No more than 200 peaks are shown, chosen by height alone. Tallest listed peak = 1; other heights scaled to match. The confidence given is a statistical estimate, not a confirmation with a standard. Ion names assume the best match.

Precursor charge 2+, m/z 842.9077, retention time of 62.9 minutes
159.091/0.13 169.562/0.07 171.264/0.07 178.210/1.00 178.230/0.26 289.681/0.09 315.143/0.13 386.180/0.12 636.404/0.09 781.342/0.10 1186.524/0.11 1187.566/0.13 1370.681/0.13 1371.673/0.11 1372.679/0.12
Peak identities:
mz,ion
781.34,y6+
1370.68,y10+
315.14,b2+
386.18,b3+
159.09,Imm-W
1371.67,y10+ iso1
1372.68,y10+ iso2
Best candidate: WQAIYK[GG]QFDTDR - high, 90%
Theoretical neutral mass: 1683.8005 Da
Share of listed intensity explained: 32%
Bond coverage: 3 of 11
Protein match: Calpain small subunit 1 (CAPNS1, P04632)
Position in protein: 174-185
Species: Homo sapiens
Precursor neutral mass: 1683.801 Da
Residues the ladder does not order: W1-Q2, I4-K6, Q7-R12

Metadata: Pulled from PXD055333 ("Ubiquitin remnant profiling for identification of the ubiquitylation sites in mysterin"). Organism(s): Homo sapiens. Sample details: strain: HEK293T; material: cells; genotype: mysterin ATPase mutant (K2426A/K2775A) overexpression; extract: K-ε-GG ubiquitin remnant peptide enrichment. Enzymatic digestion was performed using trypsin. Fragment spectra were generated by HCD and measured on Orbitrap Fusion Lumos.